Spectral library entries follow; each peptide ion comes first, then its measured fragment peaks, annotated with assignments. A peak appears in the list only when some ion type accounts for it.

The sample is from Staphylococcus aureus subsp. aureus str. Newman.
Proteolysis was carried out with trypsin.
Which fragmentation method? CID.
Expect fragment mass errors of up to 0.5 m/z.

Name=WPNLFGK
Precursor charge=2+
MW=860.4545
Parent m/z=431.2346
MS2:
204.1,165 "y2"; 351.2,87 "y3"; 464.3,311 "y4"
578.4,256 "y5"; 675.5,999 "y6"; 676.4,142 "y6 M+1"
END
Estimated confidence: 0.99

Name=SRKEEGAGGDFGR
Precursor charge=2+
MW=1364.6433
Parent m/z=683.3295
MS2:
227.1,31 "b2-NH3"; 244.1,40 "b2"; 362.2,32 "y3-NH3"
372.4,42 "b3"; 379.1,808 "y3"; 380.2,100 "y3 M+1"
483.3,21 "b4-H2O"; 501.3,90 "b4"; 562.0,77 "y11++"
602.3,22 "a5"; 608.3,32 "y6"; 630.4,151 "b5"
631.4,52 "b5 M+1"; 674.7,445 "precursor-H2O++"; 736.4,264 "y8"
737.4,59 "y8 M+1"; 758.4,35 "b7"; 847.4,32 "y9-H2O"
865.4,171 "y9"; 866.3,55 "y9 M+1"; 976.5,58 "y10-H2O"
987.5,999 "b10"; 988.5,439 "b10 M+1"; 1122.6,175 "y11"
1123.6,45 "y11 M+1"; 1134.5,22 "b11"; 1191.6,39 "b12"
1192.7,22 "b12 M+1"
END
Estimated confidence: 0.99

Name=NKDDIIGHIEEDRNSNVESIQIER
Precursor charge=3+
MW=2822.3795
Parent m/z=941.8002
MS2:
473.3,48 "b4"; 586.3,55 "b5"; 699.5,72 "b6"
723.0,303 "y12++"; 745.5,111 "y6"; 746.6,38 "y6 M+1"
780.8,113 "y13++"; 844.9,76 "y14++"; 874.6,56 "y7"
904.0,111 "y23+++"; 909.7,132 "y15++"; 966.4,131 "y16++ or b17-H2O++"
1006.6,35 "b9"; 1034.9,250 "y17++"; 1063.4,999 "y18++"
1119.9,620 "y19++"; 1176.4,306 "y20++"; 1234.0,390 "y21++"
1291.5,499 "y22++"; 1379.8,70 "b12"
END
Estimated confidence: 0.99

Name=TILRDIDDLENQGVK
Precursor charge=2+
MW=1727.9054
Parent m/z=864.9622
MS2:
545.3,218 "y5"; 599.4,141 "b5"; 674.4,115 "y6"
712.5,106 "b6"; 742.6,257 "b13++"; 757.8,80 "y13++"
787.5,552 "y7"; 788.6,194 "y7 M+1"; 827.5,999 "b7"
828.6,295 "b7 M+1"; 855.7,661 "precursor-H2O++"; 885.5,83 "y8-NH3"
902.5,698 "y8"; 903.5,182 "y8 M+1"; 942.6,906 "b8"
943.6,220 "b8 M+1"; 1017.5,78 "y9"; 1055.7,297 "b9"
1056.7,101 "b9 M+1"; 1130.6,105 "y10"; 1131.7,65 "y10 M+1"
1184.7,423 "b10"; 1185.8,178 "b10 M+1"; 1245.7,75 "y11"
1298.9,122 "b11"; 1299.9,84 "b11 M+1"; 1426.9,163 "b12"
1427.8,104 "b12 M+1"; 1483.9,127 "b13"; 1582.9,201 "b14"
1583.9,122 "b14 M+1"
END
Estimated confidence: 0.99

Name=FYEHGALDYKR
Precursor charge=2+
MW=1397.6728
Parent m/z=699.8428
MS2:
283.2,205 "a2"; 466.2,679 "y3"; 467.3,74 "y3 M+1"
480.2,527 "y8++"; 535.9,352 "y9-H2O++"; 545.0,334 "y9++"
577.2,188 "b4"; 578.2,94 "b4 M+1"; 581.4,186 "y4"
626.4,379 "y10++"; 690.7,932 "precursor-H2O++"; 765.5,219 "y6"
818.5,93 "b7"; 822.5,999 "y7"; 823.4,314 "y7 M+1"
933.4,469 "b8"; 934.5,196 "b8 M+1"; 959.5,415 "y8"
960.5,165 "y8 M+1"; 1088.6,165 "y9"; 1089.6,78 "y9 M+1"
1096.6,72 "b9"; 1224.7,163 "b10"; 1225.6,113 "b10 M+1"
END
Estimated confidence: 0.99